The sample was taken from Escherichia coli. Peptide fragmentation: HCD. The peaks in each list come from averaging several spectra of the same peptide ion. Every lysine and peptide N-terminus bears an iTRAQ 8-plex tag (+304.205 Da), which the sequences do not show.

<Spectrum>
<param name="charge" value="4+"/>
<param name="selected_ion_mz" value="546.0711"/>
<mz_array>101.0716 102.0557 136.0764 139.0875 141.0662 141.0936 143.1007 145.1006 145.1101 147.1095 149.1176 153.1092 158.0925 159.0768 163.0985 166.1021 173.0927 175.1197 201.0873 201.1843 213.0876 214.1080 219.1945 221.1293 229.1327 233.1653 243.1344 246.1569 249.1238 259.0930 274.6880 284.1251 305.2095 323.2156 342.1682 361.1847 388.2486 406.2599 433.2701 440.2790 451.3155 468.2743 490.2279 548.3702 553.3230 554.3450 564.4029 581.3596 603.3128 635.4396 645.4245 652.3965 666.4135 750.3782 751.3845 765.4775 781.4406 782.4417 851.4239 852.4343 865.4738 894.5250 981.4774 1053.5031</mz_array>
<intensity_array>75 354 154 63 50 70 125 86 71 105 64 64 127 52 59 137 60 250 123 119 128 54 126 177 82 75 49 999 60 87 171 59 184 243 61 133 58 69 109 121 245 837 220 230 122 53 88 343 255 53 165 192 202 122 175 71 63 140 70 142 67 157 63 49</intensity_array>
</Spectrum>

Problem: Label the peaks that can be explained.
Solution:
* 451.3155 = y1+ +K
* 548.3702 = y2+ +P
* 274.6880 = y2++
* 645.4245 = y3+ +P
* 323.2156 = y3++
* 406.2599 = b1+ +T
* 553.3230 = b2+ +F
* 666.4135 = b3+ +L
* 765.4775 = b4+ +V
* 894.5250 = b5+ +E
* 102.0557 = imm(E)
* 305.2095 = tag ion

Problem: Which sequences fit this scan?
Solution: TFLVEIGTEELPPK
Probability: 99%
Alternatives: none

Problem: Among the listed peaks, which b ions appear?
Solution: b1, b2, b3, b4 and b5.

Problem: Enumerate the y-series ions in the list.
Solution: y1, y2 and y3.

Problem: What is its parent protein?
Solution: Glycine--tRNA ligase beta subunit (glyS, P00961), residues 5 to 18.

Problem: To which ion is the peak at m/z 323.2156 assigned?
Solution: Peak m/z 323.2156 -> y3++: the last 3 residues (PPK), charge 2+.